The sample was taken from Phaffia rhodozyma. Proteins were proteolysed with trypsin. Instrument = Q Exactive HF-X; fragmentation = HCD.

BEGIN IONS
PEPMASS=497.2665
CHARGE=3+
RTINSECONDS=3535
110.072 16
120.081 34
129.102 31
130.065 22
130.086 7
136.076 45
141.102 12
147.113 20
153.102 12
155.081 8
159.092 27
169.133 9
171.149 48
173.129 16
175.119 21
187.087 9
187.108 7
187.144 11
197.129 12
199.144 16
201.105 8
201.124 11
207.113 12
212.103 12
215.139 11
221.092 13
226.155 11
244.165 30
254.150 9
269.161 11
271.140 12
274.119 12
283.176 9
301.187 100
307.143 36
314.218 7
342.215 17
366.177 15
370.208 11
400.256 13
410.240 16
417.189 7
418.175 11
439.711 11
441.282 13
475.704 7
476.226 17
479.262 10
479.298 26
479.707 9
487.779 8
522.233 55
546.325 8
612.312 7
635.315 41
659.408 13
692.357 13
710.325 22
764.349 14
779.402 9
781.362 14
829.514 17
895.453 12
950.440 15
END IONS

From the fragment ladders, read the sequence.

In neutral form, the 3+ precursor at m/z 497.2665 has a mass of 1488.778 Da.

From the C-terminus, the y series, with water plus one proton (19.018) as its origin:
y1 147.113: +128.095 = K
y2 307.143: +160.030 = C(+57.02)
y4 522.233: +215.090 = possibly N + T, or Q + S
y5 635.315: +113.082 = L/I
y7 950.440: +315.125 = possibly E + W
Whole peptide (MH+) minus the last y ion: 539.34 = a gap, left open

Stepping through the b ions from the N-terminus, beginning from a proton (1.007):
b2 199.144: +198.137 = a gap consistent with V + V
b ion 441.282: +242.138 = possibly E + L/I, or K + N

Given the precursor mass, the b ion at 441.282 and the y ion at 950.440 break bonds that are 99.07 apart: V

So far the sequence reads [198.137][242.138]V[315.125]L[215.090]C[Carbamidomethyl]K, with masses in place of the unread parts. Leu and Ile weigh the same, so both are written L.

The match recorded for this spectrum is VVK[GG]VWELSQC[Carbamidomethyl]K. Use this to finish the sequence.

Gap 198.137 -> VV (198.137)
Gap 242.138 -> K[GG] (242.138)
Gap 315.125 -> WE (315.122)
Gap 215.090 -> SQ (215.091)
Calculated mass 1488.776 Da; observed 1488.778 Da.

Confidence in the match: 0.99
Explained peaks: {"y_1-H2O": 129.102, "y_1-NH3": 130.086, "y_1": 147.113, "immonium W": 159.092, "a_2": 171.149, "b_2": 199.144, "y_2": 307.143, "y_3-H2O": 417.189, "y_3-NH3": 418.175, "b_3": 441.282, "y_4": 522.233, "y_5": 635.315, "y_7": 950.440}